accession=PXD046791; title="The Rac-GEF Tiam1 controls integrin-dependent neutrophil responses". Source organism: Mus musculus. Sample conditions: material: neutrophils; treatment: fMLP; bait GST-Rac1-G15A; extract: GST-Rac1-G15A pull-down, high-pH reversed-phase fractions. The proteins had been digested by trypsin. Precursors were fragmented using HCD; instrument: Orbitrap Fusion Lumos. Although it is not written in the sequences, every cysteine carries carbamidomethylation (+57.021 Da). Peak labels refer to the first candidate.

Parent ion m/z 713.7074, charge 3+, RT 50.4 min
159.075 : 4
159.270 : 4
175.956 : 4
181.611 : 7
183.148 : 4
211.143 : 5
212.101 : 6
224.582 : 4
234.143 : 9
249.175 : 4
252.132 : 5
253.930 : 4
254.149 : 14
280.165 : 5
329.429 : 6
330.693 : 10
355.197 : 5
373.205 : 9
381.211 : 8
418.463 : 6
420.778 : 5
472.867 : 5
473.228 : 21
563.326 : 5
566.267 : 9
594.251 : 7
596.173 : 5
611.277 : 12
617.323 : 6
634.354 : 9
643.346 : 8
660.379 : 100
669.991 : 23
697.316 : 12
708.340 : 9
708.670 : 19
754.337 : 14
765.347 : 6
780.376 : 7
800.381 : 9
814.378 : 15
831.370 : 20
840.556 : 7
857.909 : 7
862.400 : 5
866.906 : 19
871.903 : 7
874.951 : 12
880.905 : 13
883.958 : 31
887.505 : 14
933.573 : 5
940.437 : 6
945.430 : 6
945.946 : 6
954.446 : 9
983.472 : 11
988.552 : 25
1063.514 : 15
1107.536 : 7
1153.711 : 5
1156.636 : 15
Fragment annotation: internal SA (159.08), internal IP-CO (183.15), internal IP (211.14), internal NP (212.10), b3-H2O (254.15), y5++ (330.69), b4-H2O (355.20), b4 (373.21), y4 (563.33), internal PPSSQN (611.28), y5-NH3 (643.35), y5 (660.38), y16-H2O++ (874.95), y16++ (883.96), y7 (887.51), b10 (983.47), y8 (988.55), y10 (1156.64)
Sequence: LSATPPSSQNPATNIPLQFR - 90%
Modified residues: none | Molecular formula: C94H151N27O30 | Theoretical neutral mass: 2138.1120 Da | Precursor error: -5.4 ppm | Intensity explained: 43% | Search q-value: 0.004 | Protein: Neutrophilic granule protein (Ngp, O08692) | Observed mass: 2138.100 Da | Termini: one end was not made by the enzyme | Order not shown by the fragments: L1-T4, P5-N10, P11-A12, N14-I15, L17-R20